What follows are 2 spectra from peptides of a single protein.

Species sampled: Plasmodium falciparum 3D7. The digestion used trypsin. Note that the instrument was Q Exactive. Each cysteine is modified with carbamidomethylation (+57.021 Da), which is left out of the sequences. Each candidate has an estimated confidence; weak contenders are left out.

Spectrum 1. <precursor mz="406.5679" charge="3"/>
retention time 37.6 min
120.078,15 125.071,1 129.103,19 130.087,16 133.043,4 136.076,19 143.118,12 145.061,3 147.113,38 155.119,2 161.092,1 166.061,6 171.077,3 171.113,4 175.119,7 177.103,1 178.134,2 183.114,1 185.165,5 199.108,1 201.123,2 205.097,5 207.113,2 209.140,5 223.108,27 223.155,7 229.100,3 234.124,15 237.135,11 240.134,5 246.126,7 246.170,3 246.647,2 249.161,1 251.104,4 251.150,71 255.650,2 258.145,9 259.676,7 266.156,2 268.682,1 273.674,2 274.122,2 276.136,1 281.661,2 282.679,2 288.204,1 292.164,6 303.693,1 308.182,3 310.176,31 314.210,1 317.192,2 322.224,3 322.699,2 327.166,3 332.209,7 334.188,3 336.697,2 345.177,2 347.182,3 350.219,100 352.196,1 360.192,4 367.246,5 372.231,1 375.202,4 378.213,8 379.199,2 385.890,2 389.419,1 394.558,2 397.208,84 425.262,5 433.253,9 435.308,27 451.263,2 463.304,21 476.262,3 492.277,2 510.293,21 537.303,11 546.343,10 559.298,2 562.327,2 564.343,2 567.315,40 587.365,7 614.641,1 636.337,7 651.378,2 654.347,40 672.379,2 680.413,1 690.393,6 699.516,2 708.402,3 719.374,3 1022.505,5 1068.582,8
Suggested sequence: LHVITSGLSYK (prob. 99%)
Interpreted peaks:
129.10: y1-H2O
130.09: y1-NH3
136.08: immonium Y
143.12: int(GL-CO)
145.06: int(SG)
147.11: y1
171.11: int(GL)
183.11: int(LS-H2O)
199.11: y3++
201.12: int(LS)
209.14: int(HV-CO)
223.11: int(SY-CO)
223.16: a2
237.14: int(HV)
240.13: int(SGL-H2O)
246.65: y4-H2O++
251.10: int(SY)
251.15: b2
255.65: y4++
258.15: int(SGL)
273.67: b5-H2O++
282.68: b5++
292.16: y2-H2O
310.18: y2
314.21: int(VIT)
317.19: b6-H2O++
322.22: a3
332.21: b3-H2O
345.18: int(SGLS)
350.22: b3
379.20: y3-H2O
397.21: y3
435.31: a4
451.26: int(HVIT)
463.30: b4
492.28: y4-H2O
510.29: y4
546.34: b5-H2O
567.32: y5
636.34: y6-H2O
651.38: b6
654.35: y6
680.41: a7
690.39: b7-H2O
708.40: b7

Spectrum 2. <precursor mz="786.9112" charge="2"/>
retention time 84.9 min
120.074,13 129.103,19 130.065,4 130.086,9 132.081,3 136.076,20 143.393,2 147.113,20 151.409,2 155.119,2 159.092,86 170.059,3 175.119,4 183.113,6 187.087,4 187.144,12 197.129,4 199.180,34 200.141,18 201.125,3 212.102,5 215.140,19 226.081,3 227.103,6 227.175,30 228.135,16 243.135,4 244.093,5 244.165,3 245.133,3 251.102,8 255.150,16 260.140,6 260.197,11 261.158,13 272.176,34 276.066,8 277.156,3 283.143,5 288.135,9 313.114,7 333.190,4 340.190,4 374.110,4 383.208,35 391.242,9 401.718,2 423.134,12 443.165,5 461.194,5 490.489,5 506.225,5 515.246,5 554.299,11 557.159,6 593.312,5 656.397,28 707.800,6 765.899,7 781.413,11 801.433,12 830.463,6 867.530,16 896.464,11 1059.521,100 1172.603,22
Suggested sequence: LTWIYDNIYMIK (prob. 99%)
Interpreted peaks:
129.10: y1-H2O
130.09: y1-NH3
136.08: immonium Y
147.11: y1
159.09: immonium W
187.14: a2
197.13: b2-H2O
200.14: int(NI-CO)
215.14: b2
228.14: int(NI)
245.13: int(MI)
260.14: int(TW-CO)
260.20: y2
277.16: int(IY)
288.14: int(TW)
383.21: b3-H2O
391.24: y3
506.23: int(IYDN)
554.30: y4
896.46: y7
1059.52: y8
1172.60: y9

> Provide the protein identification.
Rhoptry-associated protein 1 (PF3D7_1410400, Q8ILZ1).

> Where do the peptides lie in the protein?
LHVITSGLSYK (530-540), LTWIYDNIYMIK (563-574).

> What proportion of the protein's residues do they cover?
Out of 782 residues, 23; that is 3%.